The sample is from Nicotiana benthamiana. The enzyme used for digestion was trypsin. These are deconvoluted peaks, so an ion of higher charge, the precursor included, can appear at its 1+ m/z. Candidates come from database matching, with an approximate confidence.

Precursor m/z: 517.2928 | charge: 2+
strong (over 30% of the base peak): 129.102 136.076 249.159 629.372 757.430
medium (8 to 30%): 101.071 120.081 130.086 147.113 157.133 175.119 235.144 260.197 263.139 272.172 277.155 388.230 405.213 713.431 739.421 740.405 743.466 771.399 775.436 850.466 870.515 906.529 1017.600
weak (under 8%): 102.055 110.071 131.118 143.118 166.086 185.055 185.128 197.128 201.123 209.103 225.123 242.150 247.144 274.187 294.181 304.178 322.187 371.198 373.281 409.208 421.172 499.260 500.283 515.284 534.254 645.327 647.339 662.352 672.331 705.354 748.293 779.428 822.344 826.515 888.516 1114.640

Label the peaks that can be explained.
175.119  y1
274.187  y2
388.230  y3
629.372  y5
757.430  y6
870.515  y7
277.155  b2
405.213  b3
499.260  y4-NH3
740.405  y6-NH3
500.283  b4-H2O
249.159  a2
242.150  int LQ
101.071  immonium Q
136.076  immonium Y

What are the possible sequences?
YLQLQNVR
Match confidence: confident, 99%
Lower-ranked matches: none found

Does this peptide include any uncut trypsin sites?
There are none.

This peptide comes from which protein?
PsbP-like protein 2, chloroplastic (LOC104214554, A0A1U7V2T4, Nicotiana sylvestris), residues 111 to 118; number of other genes with the same peptide: 2.

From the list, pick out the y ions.
y1, y2, y3, y5, y6 and y7.